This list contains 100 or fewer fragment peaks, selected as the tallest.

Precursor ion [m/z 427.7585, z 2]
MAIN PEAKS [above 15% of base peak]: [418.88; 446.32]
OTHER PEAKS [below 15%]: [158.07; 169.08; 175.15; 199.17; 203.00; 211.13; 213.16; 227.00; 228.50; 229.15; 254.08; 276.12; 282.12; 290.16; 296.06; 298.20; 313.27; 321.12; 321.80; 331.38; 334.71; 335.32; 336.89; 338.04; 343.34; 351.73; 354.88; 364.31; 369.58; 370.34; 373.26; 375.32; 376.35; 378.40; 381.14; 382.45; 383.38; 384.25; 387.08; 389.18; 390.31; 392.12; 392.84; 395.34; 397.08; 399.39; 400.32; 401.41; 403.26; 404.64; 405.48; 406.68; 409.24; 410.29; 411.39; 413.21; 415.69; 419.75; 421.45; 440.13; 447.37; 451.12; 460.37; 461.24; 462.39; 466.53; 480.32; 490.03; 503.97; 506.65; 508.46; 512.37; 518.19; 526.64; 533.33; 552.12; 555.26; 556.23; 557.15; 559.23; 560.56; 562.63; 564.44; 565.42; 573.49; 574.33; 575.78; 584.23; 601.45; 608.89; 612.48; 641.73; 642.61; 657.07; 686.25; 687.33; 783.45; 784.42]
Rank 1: APP[Oxidation]ALLTR
Posterior probability: 95%
Competing matches: none in contention
Calculated monoisotopic mass: 853.5022 Da; Precursor mass error: +0.3 ppm; Share of listed intensity explained: 39%; Source protein: Semaphorin-6C (SEMA6C, Q9H3T2); Residues: 859-866; Species: Homo sapiens; Precursor neutral mass: 853.502 Da; Order not shown by the fragments: A4-L6
Peak labels:
* 169.08 = b2
* 175.15 = y1
* 254.08 = a3
* 276.12 = y2
* 282.12 = b3
* 392.12 = y7++
* 418.88 = prec-H2O++
* 555.26 = y5-H2O
* 573.49 = y5
* 574.33 = y5 M+1
* 783.45 = y7
* 784.42 = y7 M+1

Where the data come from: The biological source of the sample is Homo sapiens. Recorded for this sample: strain: BT474; material: isolated integrin-associated adhesion complexes. Tandem mass spectra were obtained on LTQ FT. Expect fragment mass errors of up to 0.5 m/z.